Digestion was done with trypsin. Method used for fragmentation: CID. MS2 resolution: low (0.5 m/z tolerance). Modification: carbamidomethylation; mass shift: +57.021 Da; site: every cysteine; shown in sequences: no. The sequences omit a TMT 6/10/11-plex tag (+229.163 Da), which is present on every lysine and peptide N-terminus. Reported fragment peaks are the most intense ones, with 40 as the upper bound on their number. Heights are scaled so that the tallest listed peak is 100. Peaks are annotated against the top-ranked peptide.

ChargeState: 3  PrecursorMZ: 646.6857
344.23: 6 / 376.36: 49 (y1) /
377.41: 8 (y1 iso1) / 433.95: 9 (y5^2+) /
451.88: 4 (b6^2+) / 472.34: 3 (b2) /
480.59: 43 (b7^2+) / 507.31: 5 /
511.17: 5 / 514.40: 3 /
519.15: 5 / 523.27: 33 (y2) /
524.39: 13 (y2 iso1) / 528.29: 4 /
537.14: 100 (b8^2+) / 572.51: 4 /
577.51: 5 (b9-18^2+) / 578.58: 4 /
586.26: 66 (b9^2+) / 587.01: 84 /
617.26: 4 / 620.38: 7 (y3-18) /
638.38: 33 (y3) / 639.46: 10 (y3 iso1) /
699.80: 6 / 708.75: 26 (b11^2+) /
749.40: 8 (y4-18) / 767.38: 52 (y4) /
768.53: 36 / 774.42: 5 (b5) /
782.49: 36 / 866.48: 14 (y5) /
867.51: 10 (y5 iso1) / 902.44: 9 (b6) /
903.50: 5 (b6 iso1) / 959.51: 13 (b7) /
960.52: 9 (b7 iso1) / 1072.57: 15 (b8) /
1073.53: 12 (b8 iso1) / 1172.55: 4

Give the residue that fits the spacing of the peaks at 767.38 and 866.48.
The residue mass of valine (V) is 99.07, which matches the gap of 99.10.

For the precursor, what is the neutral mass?
It is 1937.035 Da, since (m/z − 1.00728) × 3 gives that value.

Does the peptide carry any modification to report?
The answer is no.

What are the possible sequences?
ELGNMQGLVEDFK - firm, 99%

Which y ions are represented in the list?
y1, y2, y3, y4 and y5.

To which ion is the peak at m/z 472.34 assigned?
That's b2 at m/z 472.34, in other words the first 2 residues (EL), charge 1+.

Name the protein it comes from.
Keratin, type II cytoskeletal 8 (KRT8, P05787), residues 164 to 176.

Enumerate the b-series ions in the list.
b2, b5, b6, b7, b8, b9 and b11.